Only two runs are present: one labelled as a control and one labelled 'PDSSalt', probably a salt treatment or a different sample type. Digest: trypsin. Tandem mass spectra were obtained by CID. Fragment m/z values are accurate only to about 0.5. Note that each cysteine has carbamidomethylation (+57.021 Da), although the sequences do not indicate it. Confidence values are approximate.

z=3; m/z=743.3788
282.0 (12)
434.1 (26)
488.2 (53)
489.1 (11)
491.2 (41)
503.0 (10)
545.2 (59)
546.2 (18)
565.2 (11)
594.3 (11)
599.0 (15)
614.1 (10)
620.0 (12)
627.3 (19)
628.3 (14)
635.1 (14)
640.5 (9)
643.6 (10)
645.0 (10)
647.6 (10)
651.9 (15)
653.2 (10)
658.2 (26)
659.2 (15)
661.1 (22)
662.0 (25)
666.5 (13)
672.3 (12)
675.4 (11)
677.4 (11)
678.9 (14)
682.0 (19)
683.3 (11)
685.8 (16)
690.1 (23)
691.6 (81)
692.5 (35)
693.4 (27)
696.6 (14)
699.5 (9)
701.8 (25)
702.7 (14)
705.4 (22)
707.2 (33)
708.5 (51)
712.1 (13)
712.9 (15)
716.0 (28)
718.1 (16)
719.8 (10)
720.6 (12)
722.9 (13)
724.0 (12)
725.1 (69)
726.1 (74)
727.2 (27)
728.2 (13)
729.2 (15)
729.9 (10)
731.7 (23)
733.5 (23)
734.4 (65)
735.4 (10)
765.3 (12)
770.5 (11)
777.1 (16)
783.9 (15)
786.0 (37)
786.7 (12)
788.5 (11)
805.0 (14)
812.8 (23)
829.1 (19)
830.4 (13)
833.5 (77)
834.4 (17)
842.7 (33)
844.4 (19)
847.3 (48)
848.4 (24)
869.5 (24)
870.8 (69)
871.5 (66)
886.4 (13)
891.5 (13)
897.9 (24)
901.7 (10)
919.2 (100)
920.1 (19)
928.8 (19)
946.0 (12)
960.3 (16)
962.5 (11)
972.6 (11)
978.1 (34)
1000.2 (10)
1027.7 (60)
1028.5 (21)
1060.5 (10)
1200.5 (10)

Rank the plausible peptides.
HIPVISGTEMMGMVSIGDVVR 99%

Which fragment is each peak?
488.2 = y4, 545.2 = y5, 658.2 = y6, 844.4 = y8, 891.5 = y17^2+, 599.0 = b11^2+, 627.3 = b12^2+, 786.0 = b15^2+, 842.7 = b16^2+, 870.8 = b17^2+, 978.1 = b19^2+, 1027.7 = b20^2+, 833.5 = b16-H2O^2+, 489.1 = y4 isotope, 546.2 = y5 isotope